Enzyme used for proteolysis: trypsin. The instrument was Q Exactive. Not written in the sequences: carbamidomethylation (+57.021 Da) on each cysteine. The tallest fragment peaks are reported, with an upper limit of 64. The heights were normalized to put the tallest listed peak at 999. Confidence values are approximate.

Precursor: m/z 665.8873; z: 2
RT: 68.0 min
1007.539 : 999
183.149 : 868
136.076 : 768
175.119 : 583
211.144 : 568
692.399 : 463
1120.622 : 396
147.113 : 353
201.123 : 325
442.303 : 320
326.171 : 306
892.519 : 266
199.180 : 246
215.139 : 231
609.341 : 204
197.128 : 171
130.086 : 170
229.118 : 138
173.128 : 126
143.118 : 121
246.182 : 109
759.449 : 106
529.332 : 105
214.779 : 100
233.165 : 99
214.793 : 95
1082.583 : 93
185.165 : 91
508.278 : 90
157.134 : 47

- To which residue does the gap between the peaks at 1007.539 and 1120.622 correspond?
  The distance between the peaks is 113.083, which fits the residue mass of leucine or isoleucine (L/I), 113.084.

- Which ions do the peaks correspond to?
  130.086 (y1-NH3), 136.076 (immonium Y), 147.113 (y1), 173.128 (internal SI-CO), 183.149 (a2), 197.128 (internal PV), 201.123 (internal SI), 211.144 (b2), 229.118 (internal ID), 246.182 (y2), 326.171 (internal PID), 442.303 (y4), 508.278 (b5-H2O), 529.332 (y5), 609.341 (y11++), 692.399 (y6), 892.519 (y8), 1007.539 (y9), 1120.622 (y10)

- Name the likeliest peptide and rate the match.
  #1 IPIDSIYSPVVK 99%

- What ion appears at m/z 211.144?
  For m/z 211.144, the assignment is b2: the first 2 residues (IP), charge 1+.

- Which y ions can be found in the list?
  y1, y2, y4, y5, y6, y8, y9, y10 and y11.

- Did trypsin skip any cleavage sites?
  No site was missed.